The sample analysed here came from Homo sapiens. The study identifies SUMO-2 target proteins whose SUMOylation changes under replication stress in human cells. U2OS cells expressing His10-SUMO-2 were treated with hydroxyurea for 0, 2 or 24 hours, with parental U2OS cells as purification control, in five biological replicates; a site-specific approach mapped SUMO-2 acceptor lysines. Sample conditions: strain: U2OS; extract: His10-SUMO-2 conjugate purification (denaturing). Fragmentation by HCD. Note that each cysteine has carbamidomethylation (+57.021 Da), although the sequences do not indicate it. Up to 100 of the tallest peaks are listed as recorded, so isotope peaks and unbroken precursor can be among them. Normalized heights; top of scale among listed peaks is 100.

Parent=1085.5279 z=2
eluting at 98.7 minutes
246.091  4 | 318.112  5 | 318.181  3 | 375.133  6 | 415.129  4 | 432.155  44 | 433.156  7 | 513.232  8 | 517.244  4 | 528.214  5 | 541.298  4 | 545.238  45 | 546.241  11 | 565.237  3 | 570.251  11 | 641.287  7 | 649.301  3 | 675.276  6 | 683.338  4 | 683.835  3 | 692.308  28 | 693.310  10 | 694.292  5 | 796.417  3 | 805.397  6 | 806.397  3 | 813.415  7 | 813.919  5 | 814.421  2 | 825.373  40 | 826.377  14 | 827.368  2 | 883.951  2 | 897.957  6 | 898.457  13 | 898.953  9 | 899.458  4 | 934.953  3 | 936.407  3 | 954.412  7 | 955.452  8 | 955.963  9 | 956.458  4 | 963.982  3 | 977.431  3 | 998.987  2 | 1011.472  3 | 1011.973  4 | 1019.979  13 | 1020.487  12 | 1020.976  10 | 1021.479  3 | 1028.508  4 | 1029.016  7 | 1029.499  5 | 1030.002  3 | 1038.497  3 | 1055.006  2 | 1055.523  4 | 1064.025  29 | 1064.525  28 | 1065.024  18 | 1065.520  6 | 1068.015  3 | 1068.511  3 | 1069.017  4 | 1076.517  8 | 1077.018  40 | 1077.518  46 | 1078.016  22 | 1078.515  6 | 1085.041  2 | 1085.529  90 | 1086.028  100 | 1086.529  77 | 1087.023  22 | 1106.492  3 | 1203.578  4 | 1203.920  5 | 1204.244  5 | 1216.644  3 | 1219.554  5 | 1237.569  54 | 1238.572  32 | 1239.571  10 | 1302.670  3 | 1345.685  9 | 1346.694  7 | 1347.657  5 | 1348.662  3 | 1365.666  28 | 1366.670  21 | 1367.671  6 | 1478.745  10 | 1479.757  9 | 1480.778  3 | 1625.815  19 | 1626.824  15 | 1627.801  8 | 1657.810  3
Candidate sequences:
1. (carb)-AMEGIFIKPSVEPSAGHDEL: confident
Modified residues: carbamylation on the N-terminus; Elemental formula: C95H148N24O32S; Monoisotopic mass: 2169.0412 Da; Precursor mass error: +0.0 ppm; Order taken from the database: P9-V11, P13-S14
Marked peaks:
ion	m/z
b2	246.09
internal-MEG	318.11
internal-GIF	318.18
b3	375.13
b4	432.16
b4 iso1	433.16
y4	513.23
a5	517.24
b5	545.24
b5 iso1	546.24
internal-PSAGHD	565.24
y5	570.25
y6	641.29
y13(2+)	683.34
y13(2+) iso1	683.84
b6	692.31
b6 iso1	693.31
b7	805.40
b7 iso1	806.40
y15(2+)	813.42
y15(2+) iso1	813.92
y15(2+) iso2	814.42
y8	825.37
y8 iso1	826.38
b17(2+)	897.96
y17(2+)	898.46
y17(2+) iso1	898.95
y17(2+) iso2	899.46
y9-H2O	936.41
y9	954.41
b18(2+)	955.45
b19-NH3(2+)	1011.47
b19-NH3(2+) iso1	1011.97
b19(2+)	1019.98
b19(2+) iso1	1020.49
y19(2+)	1028.51
y19(2+) iso1	1029.02
precursor-H2O(2+)	1076.52
precursor-NH3(2+)	1077.02
precursor-NH3(2+) iso1	1077.52
precursor-NH3(2+) iso2	1078.02
precursor-NH3(2+) iso3	1078.52
precursor(2+)	1085.53
precursor(2+) iso1	1086.03
precursor(2+) iso2	1086.53
precursor(2+) iso3	1087.02
b11	1216.64
y12-H2O	1219.55
y12	1237.57
y12 iso1	1238.57
y12 iso2	1239.57
b12	1345.69
b12 iso1	1346.69
y13-H2O	1347.66
y13-H2O iso1	1348.66
y13	1365.67
y13 iso1	1366.67
y13 iso2	1367.67
y14	1478.75
y14 iso1	1479.76
y15	1625.82
y15 iso1	1626.82
b16	1657.81